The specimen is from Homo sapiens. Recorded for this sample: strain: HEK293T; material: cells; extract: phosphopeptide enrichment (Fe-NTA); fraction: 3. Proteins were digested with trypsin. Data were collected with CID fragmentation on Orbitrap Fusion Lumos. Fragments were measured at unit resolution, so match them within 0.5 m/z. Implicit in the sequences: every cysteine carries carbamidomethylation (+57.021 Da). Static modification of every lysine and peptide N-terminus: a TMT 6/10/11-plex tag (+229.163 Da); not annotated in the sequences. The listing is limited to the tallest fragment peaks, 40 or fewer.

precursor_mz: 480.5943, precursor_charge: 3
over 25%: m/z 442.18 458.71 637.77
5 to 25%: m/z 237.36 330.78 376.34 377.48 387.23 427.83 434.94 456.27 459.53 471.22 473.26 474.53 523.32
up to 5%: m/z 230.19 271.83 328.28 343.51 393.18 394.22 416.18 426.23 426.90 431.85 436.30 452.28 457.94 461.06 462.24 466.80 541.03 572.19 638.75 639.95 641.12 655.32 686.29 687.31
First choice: DQVNLS[Phospho]PK with an M+1 precursor [likely, 80%]; or T[Phospho]MLVNVAAGVR [unlikely, 15%]
The evidence is split between these peptides.
Assignments, assuming the first:
376.34  y1
572.19  b3
686.29  b4
271.83  y3-H3PO4²⁺
328.28  y4-H3PO4²⁺
434.94  b6-H3PO4²⁺ or y6-H3PO4²⁺
473.26  y2 or b2
687.31  b4 13C